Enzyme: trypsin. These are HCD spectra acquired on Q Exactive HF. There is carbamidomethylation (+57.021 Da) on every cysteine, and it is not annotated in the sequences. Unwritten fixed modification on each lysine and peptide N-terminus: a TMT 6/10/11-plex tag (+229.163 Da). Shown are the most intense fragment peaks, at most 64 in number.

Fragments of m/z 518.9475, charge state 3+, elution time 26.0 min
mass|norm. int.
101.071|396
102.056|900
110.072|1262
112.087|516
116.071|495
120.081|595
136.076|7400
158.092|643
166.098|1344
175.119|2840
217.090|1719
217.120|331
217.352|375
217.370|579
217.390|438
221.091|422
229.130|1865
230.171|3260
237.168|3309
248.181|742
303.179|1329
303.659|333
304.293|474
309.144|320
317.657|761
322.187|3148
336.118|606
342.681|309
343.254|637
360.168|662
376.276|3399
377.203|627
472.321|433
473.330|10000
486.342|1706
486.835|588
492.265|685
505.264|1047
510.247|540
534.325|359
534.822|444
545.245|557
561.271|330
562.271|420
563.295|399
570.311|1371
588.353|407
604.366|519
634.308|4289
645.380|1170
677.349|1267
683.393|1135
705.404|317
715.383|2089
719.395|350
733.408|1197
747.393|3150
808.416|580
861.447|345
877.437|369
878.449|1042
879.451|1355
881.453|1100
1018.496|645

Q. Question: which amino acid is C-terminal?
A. Lysine, K.

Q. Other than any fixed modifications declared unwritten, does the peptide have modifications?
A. Yes. Modification list: oxidation on M1.

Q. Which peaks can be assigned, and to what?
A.
mz,ion
101.071,imm(Q)
102.056,imm(E)
136.076,imm(Y)
221.091,internal-YG
230.171,tag ion
237.168,y2(2+)
336.118,internal-YGD
376.276,y1
377.203,b1
473.330,y2
505.264,b2
570.311,b3-CH4SO
588.353,y3
634.308,b3
645.380,y4
683.393,b4-CH4SO
719.395,a4
747.393,b4

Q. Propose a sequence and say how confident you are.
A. M(ox)QELYGDPK
How sure: firm, 99%
Also possible: -